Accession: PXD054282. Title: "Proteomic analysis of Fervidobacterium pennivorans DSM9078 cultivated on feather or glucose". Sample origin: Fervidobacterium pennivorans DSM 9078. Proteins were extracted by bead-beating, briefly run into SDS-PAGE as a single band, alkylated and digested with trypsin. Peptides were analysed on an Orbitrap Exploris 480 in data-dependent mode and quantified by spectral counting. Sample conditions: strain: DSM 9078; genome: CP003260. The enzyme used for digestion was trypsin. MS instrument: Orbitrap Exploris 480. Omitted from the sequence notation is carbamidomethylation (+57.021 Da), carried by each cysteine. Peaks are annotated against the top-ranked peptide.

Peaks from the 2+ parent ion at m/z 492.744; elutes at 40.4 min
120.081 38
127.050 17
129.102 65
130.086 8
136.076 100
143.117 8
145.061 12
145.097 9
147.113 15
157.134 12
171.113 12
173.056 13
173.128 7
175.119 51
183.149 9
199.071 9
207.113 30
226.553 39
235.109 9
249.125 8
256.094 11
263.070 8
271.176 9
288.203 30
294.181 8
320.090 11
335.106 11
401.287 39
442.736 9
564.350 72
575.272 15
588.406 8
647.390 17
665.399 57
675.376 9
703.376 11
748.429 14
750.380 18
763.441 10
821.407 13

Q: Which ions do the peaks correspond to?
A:
136.076: immonium Y
145.061: a2
173.056: b2
175.119: y1
256.094: b3-CH4SO
263.070: internal DM[+15.9949]
271.176: y2-NH3
288.203: y2
320.090: b3
401.287: y3
564.350: y4
647.390: y5-H2O
665.399: y5
748.429: y6-CH4SO

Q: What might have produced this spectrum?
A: GDM[+15.9949]TYILR - very strong, 99%

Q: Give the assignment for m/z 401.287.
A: m/z 401.287 is identified as y3, representing the last 3 residues (ILR), charge 1+.

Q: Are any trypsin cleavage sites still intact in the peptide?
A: None present.

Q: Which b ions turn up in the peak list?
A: b2 and b3.